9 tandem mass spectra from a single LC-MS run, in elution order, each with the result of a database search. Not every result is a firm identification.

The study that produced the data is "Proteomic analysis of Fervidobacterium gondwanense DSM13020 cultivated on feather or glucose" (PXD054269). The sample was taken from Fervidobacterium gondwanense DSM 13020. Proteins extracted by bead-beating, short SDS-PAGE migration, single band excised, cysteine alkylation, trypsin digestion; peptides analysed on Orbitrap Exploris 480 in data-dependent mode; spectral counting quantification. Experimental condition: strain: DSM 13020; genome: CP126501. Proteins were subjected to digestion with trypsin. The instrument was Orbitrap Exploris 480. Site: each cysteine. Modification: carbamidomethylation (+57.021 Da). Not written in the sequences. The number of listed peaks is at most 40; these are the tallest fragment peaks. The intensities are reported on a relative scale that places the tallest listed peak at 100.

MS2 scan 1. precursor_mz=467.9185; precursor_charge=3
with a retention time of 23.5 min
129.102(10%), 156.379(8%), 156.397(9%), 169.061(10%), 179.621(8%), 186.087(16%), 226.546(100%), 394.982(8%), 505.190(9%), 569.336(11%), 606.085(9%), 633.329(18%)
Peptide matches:
  ANLVNKEPEM(+15.99)LK	tentative, 60%
Peak annotations: y5 at 633.33; b2 at 186.09; y1-H2O at 129.10; b2-NH3 at 169.06

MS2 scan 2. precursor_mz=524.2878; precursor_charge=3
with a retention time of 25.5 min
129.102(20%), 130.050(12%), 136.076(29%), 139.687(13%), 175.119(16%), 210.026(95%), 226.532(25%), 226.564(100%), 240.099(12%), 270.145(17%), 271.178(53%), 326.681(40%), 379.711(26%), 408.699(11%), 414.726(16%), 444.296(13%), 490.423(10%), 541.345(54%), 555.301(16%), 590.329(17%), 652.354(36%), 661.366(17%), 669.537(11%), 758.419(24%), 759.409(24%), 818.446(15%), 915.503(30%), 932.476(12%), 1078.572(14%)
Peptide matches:
  VQHKYPGGYPGVIR	good, 90%
Molecular formula: C73H111N21O18
Error: -0.0 ppm
Explained intensity: 29%
Protein: Serine protease, subtilisin family (SAMN02745226_01890, A0A1M7TDR3)
Species: Fervidobacterium gondwanense
Peak annotations: y5 at 541.35; y5++ at 271.18; y9 at 915.50; Y immonium at 136.08; y1 at 175.12; y8 at 818.45; y10 at 1078.57; y4 at 444.30
Further peaks fit a co-eluting peptide: LSSPATLNSR, 2+, precursor 523.29. Ions: y5 at 590.33; y6 at 661.37; y7 at 758.42; y9 at 932.48

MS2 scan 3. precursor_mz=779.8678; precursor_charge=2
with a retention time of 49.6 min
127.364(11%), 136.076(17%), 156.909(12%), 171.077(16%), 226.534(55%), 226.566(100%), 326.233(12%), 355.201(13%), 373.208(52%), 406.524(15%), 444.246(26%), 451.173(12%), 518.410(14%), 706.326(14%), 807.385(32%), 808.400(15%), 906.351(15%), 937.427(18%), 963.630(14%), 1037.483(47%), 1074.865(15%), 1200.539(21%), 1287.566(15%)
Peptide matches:
  LGTSYTETFDAPEK	good, 90%
Molecular formula: C69H103N15O26
Error: +0.8 ppm
Explained intensity: 40%
Protein: PmbA protein (SAMN02745226_00398, A0A1M7S0E7)
Species: Fervidobacterium gondwanense
Peak annotations: y3 at 373.21; y9 at 1037.48; y7 at 807.39; y4 at 444.25; y10 at 1200.54; Y immonium at 136.08; y11 at 1287.57; y3-H2O at 355.20

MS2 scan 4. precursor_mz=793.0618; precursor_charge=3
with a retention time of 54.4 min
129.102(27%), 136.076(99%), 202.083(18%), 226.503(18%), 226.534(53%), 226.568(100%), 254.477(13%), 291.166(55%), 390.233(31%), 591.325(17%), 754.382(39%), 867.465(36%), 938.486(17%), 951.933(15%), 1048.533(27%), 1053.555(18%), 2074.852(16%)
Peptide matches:
  KYEGLYIANYNSNEQTVVSGK	good, 90%
Molecular formula: C105H161N27O36
Error: +1.6 ppm
Explained intensity: 61%
Protein: Malonyl CoA-acyl carrier protein transacylase (SAMN02745226_00609, A0A1M7S711)
Species: Fervidobacterium gondwanense
Peak annotations: Y immonium at 136.08; y3 at 291.17; b6 at 754.38; b7 at 867.47; y4 at 390.23; y10 at 1048.53; y1-H2O at 129.10; NS internal at 202.08; b5 at 591.33; b8 at 938.49

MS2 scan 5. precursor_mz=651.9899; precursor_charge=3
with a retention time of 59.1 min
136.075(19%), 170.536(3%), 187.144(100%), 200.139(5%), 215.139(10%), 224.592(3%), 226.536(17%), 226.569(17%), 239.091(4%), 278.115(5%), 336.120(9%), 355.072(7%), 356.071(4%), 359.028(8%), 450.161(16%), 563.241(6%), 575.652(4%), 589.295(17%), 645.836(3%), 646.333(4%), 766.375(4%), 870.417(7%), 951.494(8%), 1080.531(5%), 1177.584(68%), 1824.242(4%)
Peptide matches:
  TIDGYNIPEGKDEFTVR	good, 90%
Molecular formula: C86H132N22O30
Error: -0.1 ppm
Explained intensity: 77%
Protein: Probable glycine dehydrogenase (decarboxylating) subunit 1 (gcvPA, A0A1M7SI17)
Species: Fervidobacterium gondwanense
Peak annotations: a2 at 187.14; y10 at 1177.58; Y immonium at 136.08; y10++ at 589.30; DGYN internal at 450.16; b2 at 215.14; DGY internal at 336.12; y8 at 951.49; y15++ at 870.42; YN internal at 278.12; y9 at 1080.53; y6 at 766.38; y11++ iso1 at 646.33; y11++ at 645.84

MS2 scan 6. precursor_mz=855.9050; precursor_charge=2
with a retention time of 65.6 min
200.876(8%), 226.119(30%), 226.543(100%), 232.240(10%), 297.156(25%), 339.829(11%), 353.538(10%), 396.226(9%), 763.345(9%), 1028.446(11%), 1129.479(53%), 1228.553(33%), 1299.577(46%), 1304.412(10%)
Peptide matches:
  VSPQAVTTYMEEEAR	good, 90%
Molecular formula: C72H115N19O27S
Error: +1.4 ppm
Explained intensity: 49%
Protein: Carbohydrate ABC transporter substrate-binding protein, CUT1 family (SAMN02745226_00049, A0A1M7RR52)
Species: Fervidobacterium gondwanense
Peak annotations: y9 at 1129.48; y11 at 1299.58; y10 at 1228.55; PQA internal at 297.16; y8 at 1028.45; PQAV internal at 396.23

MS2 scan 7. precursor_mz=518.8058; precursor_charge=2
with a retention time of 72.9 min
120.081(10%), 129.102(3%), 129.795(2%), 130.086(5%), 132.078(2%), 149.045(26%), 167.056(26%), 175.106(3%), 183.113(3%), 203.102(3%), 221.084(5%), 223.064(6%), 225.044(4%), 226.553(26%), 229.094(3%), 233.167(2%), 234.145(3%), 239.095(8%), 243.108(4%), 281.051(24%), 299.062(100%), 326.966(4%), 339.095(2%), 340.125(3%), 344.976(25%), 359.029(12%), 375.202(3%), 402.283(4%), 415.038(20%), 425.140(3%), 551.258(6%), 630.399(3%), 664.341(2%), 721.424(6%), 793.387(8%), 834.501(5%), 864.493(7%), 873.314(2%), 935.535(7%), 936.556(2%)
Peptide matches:
  TTLFNIISK	good, 90%
Molecular formula: C48H81N11O14
Error: +0.6 ppm
Explained intensity: 10%
Protein: Glucose-6-phosphate isomerase (pgi, A0A1M7T726)
Species: Fervidobacterium gondwanense
Peak annotations: F immonium at 120.08; y6 at 721.42; y7 at 834.50; y1-NH3 at 130.09; y1-H2O at 129.10; a2 at 175.11; b2 at 203.10; y2 at 234.15

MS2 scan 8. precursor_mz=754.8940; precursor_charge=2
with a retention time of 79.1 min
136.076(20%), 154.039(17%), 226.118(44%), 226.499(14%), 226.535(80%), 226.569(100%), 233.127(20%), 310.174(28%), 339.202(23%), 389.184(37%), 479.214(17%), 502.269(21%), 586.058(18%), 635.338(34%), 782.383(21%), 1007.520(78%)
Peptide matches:
  YPQLPQFPEVYK	good, 90%
Molecular formula: C74H105N15O19
Error: +1.5 ppm
Explained intensity: 53%
Protein: Probable 2,3-bisphosphoglycerate-independent phosphoglycerate mutase (apgM, A0A1M7T5P0)
Species: Fervidobacterium gondwanense
Peak annotations: y8 at 1007.52; PQ internal at 226.12; b3 at 389.18; y5 at 635.34; y2 at 310.17; PQL internal at 339.20; b4 at 502.27; a2 at 233.13; Y immonium at 136.08

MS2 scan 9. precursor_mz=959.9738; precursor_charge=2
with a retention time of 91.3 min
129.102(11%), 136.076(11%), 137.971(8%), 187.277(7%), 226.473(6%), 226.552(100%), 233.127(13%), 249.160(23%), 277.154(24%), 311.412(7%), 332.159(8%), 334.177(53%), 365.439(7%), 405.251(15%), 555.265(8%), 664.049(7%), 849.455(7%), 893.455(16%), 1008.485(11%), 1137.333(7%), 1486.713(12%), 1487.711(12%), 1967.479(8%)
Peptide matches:
  LYGVPYAFDGPALMYNK	good, 90%
Molecular formula: C92H131N19O24S
Error: -0.2 ppm
Explained intensity: 50%
Protein: Carbohydrate ABC transporter substrate-binding protein, CUT1 family (SAMN02745226_01831, A0A1M7TCI3)
Species: Fervidobacterium gondwanense
Peak annotations: b3 at 334.18; b2 at 277.15; a2 at 249.16; y8 at 893.46; y13 iso1 at 1487.71; y13 at 1486.71; Y immonium at 136.08; y9 at 1008.49; y1-H2O at 129.10; PYA internal at 332.16; y4 at 555.27